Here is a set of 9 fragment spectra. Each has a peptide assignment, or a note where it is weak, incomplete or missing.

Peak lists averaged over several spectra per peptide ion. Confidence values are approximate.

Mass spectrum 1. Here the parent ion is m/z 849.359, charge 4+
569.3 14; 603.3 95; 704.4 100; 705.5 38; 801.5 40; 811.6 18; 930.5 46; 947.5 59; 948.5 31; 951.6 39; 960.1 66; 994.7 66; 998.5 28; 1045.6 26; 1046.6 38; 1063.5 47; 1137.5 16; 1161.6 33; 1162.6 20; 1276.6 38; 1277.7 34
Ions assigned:
  603.3 y5
  704.4 y6
  947.5 y8
  1161.6 y10
  1276.6 y11
  569.3 b6
  998.5 b9
  960.1 b17++
  930.5 y8-NH3
  1045.6 y9-NH3
  994.7 b18-H2O++
  705.5 y6 iso1
  948.5 y8 iso1
  1162.6 y10 iso1
  1277.7 y11 iso1
Proposed peptides:
  SDDGHGNWEHPSNWNGQSLDVDQDTWGNAR - 90%

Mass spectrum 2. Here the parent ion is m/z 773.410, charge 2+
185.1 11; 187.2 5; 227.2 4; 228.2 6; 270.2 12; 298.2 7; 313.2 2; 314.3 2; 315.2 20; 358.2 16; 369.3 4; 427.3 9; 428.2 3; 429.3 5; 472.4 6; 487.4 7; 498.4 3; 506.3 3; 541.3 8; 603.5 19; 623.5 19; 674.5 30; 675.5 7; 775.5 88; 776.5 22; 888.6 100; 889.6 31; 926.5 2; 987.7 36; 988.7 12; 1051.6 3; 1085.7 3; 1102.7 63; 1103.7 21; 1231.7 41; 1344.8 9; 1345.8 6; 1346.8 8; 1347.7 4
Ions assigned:
  603.5 y5
  674.5 y6
  775.5 y7
  888.6 y8
  987.7 y9
  1102.7 y10
  1231.7 y11
  1344.8 y12
  315.2 b3
  358.2 y3-NH3
  472.4 y4-H2O
  1085.7 y10-NH3
  185.1 b2-NH3
  298.2 b3-NH3
  427.3 b4-NH3
  541.3 b5-H2O
  926.5 b9-NH3
  428.2 b4-NH3 iso1
  675.5 y6 iso1
  776.5 y7 iso1
  889.6 y8 iso1
  988.7 y9 iso1
  1103.7 y10 iso1
  1345.8 y12 iso1
Proposed peptides:
  SNLEDVITAIDLSR - 99%

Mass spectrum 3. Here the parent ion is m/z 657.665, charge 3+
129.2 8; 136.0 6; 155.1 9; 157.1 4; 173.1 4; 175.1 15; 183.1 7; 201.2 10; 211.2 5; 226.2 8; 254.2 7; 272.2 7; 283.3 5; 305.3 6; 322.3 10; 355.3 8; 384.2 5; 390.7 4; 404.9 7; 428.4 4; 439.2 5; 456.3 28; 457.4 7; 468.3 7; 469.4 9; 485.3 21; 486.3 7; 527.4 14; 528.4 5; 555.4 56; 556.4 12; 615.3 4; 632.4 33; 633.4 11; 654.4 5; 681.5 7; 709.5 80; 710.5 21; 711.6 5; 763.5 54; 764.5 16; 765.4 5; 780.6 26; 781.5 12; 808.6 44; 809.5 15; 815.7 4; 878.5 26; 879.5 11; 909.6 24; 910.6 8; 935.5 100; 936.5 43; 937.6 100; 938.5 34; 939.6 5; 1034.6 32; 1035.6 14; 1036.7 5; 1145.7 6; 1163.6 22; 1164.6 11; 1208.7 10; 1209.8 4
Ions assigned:
  175.1 y1
  322.3 y2
  485.3 y3
  632.4 y4
  763.5 y5
  878.5 y6
  935.5 y7
  1034.6 y8
  1163.6 y9
  456.3 b4
  555.4 b5
  709.5 b7
  355.3 b7++
  808.6 b8
  404.9 b8++
  937.6 b9
  469.4 b9++
  1036.7 b10
  1208.7 b12
  157.1 y1-H2O
  305.3 y2-NH3
  615.3 y4-NH3
  1145.7 y9-H2O
  129.2 a1
  428.4 a4
  527.4 a5
  681.5 a7
  780.6 a8
  909.6 a9
  457.4 b4 iso1
  486.3 y3 iso1
  556.4 b5 iso1
  633.4 y4 iso1
  710.5 b7 iso1
  764.5 y5 iso1
  809.5 b8 iso1
  879.5 y6 iso1
  936.5 y7 iso1
  938.5 b9 iso1
  1035.6 y8 iso1
  1164.6 y9 iso1
  1209.8 b12 iso1
Proposed peptides:
  RIGEVPGVEVGDMFYFR - 99%

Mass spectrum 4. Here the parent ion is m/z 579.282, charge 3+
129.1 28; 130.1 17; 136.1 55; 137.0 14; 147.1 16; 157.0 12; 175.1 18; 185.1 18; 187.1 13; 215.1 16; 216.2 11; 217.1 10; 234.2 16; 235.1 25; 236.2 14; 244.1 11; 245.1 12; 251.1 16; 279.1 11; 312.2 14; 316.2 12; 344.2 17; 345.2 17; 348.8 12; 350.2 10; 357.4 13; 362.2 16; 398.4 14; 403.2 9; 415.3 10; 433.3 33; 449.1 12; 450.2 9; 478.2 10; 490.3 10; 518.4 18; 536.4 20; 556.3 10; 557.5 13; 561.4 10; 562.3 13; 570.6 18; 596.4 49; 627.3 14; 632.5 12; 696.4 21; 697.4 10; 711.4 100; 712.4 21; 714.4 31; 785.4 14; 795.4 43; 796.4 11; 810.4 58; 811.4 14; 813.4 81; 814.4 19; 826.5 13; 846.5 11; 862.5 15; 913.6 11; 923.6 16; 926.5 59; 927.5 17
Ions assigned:
  234.2 y2
  362.2 y3
  433.3 y4
  596.4 y5
  711.4 y6
  810.4 y7
  923.6 y8
  175.1 b2
  312.2 b3
  556.3 b5
  627.3 b6
  714.4 b7
  813.4 b8
  926.5 b9
  795.4 b15++
  129.1 y1-H2O
  345.2 y3-NH3
  415.3 y4-H2O
  398.4 b8-H2O++
  147.1 y1 or a2
  136.1 imm(Y)
  712.4 y6 iso1
  811.4 y7 iso1
  814.4 b8 iso1
  927.5 b9 iso1
Proposed peptides:
  SSHPM[Oxidation]ASVLVDYAQSK - 99%

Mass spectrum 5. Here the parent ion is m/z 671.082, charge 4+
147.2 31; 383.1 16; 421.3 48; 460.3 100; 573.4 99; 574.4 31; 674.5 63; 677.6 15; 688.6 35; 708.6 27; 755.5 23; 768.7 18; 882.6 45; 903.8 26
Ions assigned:
  460.3 y4
  573.4 y5
  674.5 y6
  708.6 y12++
  421.3 b4
  688.6 b7
  903.8 b16++
  574.4 y5 iso1
Proposed peptides:
  VLAHPAVGC[Carbamidomethyl]FLTHC[Carbamidomethyl]GWNSTLEGVR - 90%

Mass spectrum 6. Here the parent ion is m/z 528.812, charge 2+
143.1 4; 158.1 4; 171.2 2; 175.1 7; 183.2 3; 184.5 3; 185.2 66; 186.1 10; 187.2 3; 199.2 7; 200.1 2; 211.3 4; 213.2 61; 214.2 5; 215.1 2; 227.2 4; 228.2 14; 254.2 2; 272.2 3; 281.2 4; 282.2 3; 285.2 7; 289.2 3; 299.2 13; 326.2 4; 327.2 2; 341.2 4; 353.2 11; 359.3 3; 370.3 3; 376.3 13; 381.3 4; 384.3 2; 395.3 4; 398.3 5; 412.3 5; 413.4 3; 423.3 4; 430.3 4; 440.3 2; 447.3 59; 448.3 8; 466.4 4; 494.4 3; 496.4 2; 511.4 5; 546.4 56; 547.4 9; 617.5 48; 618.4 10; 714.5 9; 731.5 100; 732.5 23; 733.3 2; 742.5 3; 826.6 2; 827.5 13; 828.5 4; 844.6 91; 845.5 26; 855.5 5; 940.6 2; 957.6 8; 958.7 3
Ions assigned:
  175.1 y1
  289.2 y2
  376.3 y3
  447.3 y4
  546.4 y5
  617.5 y6
  731.5 y7
  844.6 y8
  957.6 y9
  213.2 b2
  326.2 b3
  440.3 b4
  511.4 b5
  158.1 y1-NH3
  272.2 y2-NH3
  359.3 y3-NH3
  430.3 y4-NH3
  714.5 y7-NH3
  826.6 y8-H2O
  827.5 y8-NH3
  940.6 y9-NH3
  423.3 b4-NH3
  494.4 b5-NH3
  185.2 a2
  412.3 a4
  448.3 y4 iso1
  547.4 y5 iso1
  618.4 y6 iso1
  732.5 y7 iso1
  828.5 y8-NH3 iso1
  845.5 y8 iso1
  958.7 y9 iso1
Proposed peptides:
  VLLNAVASNR - 99%

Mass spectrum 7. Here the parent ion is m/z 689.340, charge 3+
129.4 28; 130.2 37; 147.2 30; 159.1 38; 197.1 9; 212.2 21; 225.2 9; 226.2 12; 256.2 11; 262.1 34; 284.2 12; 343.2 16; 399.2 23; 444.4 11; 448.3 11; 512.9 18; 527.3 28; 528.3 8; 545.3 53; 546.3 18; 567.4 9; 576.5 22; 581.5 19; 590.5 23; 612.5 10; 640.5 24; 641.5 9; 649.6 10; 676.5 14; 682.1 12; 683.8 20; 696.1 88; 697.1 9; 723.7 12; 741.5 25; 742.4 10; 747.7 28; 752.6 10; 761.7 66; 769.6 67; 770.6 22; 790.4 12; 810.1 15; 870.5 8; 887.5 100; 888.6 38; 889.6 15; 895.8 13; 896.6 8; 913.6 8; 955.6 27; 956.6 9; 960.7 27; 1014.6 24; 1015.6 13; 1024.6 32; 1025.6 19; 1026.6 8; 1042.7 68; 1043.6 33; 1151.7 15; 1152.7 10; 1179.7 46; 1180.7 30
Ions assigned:
  147.2 y1
  262.1 y2
  448.3 y3
  545.3 y4
  676.5 y5
  790.4 y6
  887.5 y7
  444.4 y7++
  1024.6 y8
  649.6 y10++
  527.3 b4
  640.5 b5
  769.6 b6
  1042.7 b8
  1179.7 b9
  590.5 b9++
  696.1 b11++
  761.7 b12++
  810.1 b13++
  960.7 b15++
  130.2 y1-NH3
  581.5 b9-H2O++
  612.5 a5
  741.5 a6
  512.9 y8++ or b8-H2O++
  955.6 b7 or y15++
  683.8 precursor-H2O+++
  159.1 imm(W)
  546.3 y4 iso1
  641.5 b5 iso1
  888.6 y7 iso1
  1025.6 y8 iso1
  1043.6 b8 iso1
  1180.7 b9 iso1
Proposed peptides:
  RIAWIEWSHPNMPWDK - 99%

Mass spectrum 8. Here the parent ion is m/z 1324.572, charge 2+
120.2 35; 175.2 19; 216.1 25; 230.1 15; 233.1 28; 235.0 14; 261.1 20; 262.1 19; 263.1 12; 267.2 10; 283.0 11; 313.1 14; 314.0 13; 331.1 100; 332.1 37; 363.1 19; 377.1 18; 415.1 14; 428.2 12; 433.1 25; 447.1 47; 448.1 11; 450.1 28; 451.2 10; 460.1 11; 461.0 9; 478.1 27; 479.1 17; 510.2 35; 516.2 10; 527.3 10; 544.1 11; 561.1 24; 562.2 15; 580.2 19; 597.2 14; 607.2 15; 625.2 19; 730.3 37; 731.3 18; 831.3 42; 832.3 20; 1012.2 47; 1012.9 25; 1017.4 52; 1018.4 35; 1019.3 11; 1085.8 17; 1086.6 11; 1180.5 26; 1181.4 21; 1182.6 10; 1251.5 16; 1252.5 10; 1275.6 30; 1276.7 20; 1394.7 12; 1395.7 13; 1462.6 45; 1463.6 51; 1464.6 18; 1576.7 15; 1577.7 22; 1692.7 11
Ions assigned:
  175.2 y1
  262.1 y2
  363.1 y3
  510.2 y4
  730.3 y6
  831.3 y7
  1017.4 y8
  1180.5 y9
  1251.5 y10
  1463.6 y12
  1577.7 y13
  1692.7 y14
  1012.2 y17++
  216.1 b2
  331.1 b3
  478.1 b4
  625.2 b5
  313.1 b3-H2O
  460.1 b4-H2O
  607.2 b5-H2O
  450.1 a4
  597.2 a5
  120.2 imm(F)
  731.3 y6 iso1
  832.3 y7 iso1
  1018.4 y8 iso1
  1181.4 y9 iso1
  1252.5 y10 iso1
  1464.6 y12 iso1
Proposed peptides:
  TNDFFPYADNPN[Deamidated]AYWTGYFTSR - 60%
  TNDFFPYADN[Deamidated]PNAYWTGYFTSR - 35%

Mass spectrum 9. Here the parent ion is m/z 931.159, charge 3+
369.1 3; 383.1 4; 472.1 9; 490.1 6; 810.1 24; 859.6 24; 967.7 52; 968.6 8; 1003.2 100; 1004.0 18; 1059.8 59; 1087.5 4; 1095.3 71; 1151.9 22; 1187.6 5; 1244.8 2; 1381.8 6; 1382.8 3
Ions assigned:
  810.1 y15++
  859.6 y16++
  967.7 y18++
  1003.2 y19++
  1059.8 y20++
  1095.3 y21++
  1151.9 y22++
  1244.8 y24++
  490.1 b5
  1381.8 y13-NH3
  472.1 b5-H2O
  1382.8 y13-NH3 iso1
Proposed peptides:
  SESDALAIASEVGYPVVVRPSYVLGGR - 90%

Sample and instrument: The sample was obtained from Zea mays. Fragmentation by HCD. The fragment scans are low resolution (about ±0.5 m/z).